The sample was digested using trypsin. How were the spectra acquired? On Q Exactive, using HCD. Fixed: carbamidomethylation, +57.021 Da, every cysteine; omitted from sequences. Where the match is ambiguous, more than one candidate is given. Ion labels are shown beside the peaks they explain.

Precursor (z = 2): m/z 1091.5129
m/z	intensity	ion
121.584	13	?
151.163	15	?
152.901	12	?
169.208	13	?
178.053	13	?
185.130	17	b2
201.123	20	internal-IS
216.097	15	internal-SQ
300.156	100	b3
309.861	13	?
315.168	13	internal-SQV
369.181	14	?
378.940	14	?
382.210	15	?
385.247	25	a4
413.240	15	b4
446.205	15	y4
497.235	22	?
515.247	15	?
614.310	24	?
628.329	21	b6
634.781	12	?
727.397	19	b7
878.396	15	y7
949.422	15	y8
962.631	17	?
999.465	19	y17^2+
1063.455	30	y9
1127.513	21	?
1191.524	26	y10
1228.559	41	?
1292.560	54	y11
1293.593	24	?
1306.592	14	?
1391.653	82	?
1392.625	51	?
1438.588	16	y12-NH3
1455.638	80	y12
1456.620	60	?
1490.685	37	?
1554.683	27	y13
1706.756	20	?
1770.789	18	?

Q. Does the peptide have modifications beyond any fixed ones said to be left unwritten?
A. The answer is yes: oxidation on M14.

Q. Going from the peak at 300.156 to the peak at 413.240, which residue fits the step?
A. The spacing comes out at 113.084. That corresponds to leucine or isoleucine (L/I), residue mass 113.084.

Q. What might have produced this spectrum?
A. IADISQVYTQNAEM(+15.99)RPLGC (0.99)

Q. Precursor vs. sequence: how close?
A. Calculated m/z 1091.5170 implies an error of -3.8 ppm.